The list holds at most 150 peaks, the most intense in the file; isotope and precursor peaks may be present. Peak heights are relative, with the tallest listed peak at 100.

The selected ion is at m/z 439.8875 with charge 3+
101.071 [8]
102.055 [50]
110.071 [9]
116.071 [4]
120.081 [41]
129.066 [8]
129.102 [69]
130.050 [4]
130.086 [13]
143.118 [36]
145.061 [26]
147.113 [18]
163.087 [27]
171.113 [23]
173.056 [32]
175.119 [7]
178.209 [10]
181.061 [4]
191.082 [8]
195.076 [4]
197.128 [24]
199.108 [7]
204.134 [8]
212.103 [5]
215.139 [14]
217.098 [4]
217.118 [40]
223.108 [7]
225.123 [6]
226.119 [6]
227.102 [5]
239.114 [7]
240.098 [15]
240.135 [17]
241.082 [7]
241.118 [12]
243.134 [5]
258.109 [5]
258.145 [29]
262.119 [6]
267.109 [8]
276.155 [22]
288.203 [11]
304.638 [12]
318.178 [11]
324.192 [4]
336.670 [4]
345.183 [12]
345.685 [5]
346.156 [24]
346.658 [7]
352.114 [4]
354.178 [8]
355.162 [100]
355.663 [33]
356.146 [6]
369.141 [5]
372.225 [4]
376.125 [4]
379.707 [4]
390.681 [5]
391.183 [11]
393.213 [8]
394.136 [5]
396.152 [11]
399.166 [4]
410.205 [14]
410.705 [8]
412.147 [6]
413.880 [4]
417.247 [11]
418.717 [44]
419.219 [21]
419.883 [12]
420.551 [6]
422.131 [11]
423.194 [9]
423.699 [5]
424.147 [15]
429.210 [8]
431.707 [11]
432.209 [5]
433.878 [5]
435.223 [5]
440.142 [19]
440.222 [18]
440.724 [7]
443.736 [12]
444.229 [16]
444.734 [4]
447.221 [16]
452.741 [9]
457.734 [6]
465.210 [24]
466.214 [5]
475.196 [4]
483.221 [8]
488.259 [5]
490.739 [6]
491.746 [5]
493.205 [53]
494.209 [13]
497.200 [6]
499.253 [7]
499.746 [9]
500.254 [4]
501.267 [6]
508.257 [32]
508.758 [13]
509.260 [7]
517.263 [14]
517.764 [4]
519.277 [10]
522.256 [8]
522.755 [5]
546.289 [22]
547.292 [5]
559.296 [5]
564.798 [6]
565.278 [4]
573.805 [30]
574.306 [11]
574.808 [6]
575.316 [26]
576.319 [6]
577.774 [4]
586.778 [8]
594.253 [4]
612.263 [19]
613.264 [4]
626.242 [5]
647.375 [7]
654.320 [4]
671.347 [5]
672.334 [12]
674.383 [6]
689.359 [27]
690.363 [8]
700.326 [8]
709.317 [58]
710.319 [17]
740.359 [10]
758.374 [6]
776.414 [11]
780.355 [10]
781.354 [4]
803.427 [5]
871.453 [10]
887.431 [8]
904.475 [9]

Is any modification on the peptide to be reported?
Yes - acetylation on the N-terminus.

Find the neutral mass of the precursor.
Multiplying (m/z − 1.00728) by 3 gives a neutral mass of 1316.641 Da.

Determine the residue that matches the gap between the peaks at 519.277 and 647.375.
Peak-to-peak difference 128.098; matches lysine (K), residue mass 128.095.

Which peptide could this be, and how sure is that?
(ac)-ELEQEKKDEK [near certain]

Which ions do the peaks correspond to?
y(1)-H2O 129.102; imm. E 102.055; y(8)-H2O^2+ 508.257; y(9)^2+ 573.805; y(2)-H2O 258.145; y(2) 276.155; y(1) 147.113; y(7)-NH3^2+ 444.229; y(8)^2+ 517.263; y(1)-NH3 130.086; y(8)-H2O^2+ isotope 508.758; y(8)^3+ 345.183; y(7)-H2O^2+ 443.736; y(9)^2+ isotope 574.306; y(6) 776.414; y(3) 391.183; y(4) 519.277; y(7) 904.475; y(7)^2+ 452.741; imm. Q 101.071; y(5) 647.375; y(8)-H2O^2+ 2nd isotope 509.260; y(4)-H2O 501.267; y(9)^2+ 2nd isotope 574.808; y(9)-H2O^2+ 564.798; y(5)^2+ 324.192; y(7)-NH3^2+ isotope 444.734; y(6)-H2O^2+ 379.707; y(8)^2+ isotope 517.764